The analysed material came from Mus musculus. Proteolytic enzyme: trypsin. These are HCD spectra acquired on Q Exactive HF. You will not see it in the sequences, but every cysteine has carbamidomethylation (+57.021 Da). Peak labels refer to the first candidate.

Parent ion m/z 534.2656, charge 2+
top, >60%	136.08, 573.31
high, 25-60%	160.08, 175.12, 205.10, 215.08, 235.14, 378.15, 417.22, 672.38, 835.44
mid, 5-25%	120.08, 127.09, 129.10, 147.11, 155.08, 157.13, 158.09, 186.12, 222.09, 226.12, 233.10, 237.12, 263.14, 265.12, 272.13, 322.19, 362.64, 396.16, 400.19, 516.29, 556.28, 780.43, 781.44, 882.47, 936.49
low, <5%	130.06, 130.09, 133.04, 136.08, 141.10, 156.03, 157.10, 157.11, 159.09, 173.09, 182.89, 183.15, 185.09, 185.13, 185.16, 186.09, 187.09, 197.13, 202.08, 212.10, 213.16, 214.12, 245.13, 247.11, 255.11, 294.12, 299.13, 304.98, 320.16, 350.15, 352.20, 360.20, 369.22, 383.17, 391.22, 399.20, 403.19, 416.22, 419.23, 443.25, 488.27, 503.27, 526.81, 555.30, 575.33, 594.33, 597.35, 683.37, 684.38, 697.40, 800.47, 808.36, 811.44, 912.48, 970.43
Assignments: y1 (175.12); y3 (360.20); y4 (417.22); y5 (516.29); y6 (573.31); y7 (672.38); y8 (835.44); y9 (936.49); b2 (233.10); b3 (396.16); y1-H2O (157.11); y1-NH3 (158.09); y2-NH3 (272.13); y4-NH3 (400.19); y6-NH3 (556.28); b2-H2O (215.08); b3-H2O (378.15); a2 (205.10); int(VG-CO) (129.10); int(VG) (157.10); int(AN) (186.09); int(GVG) (214.12); int(YV-CO) (235.14); int(TY-CO) (237.12); int(TY-H2O) (247.11); int(YV) (263.14); int(TY) (265.12); int(YVG) (320.16); immonium Y (136.08)
Peptide call: MTYVGVGANR, secure
Mods: none | Calculated monoisotopic mass: 1066.5230 Da | Share of listed intensity explained: 69% | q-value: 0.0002 | Measured neutral mass: 1066.517 Da | Order taken from the database: A8-N9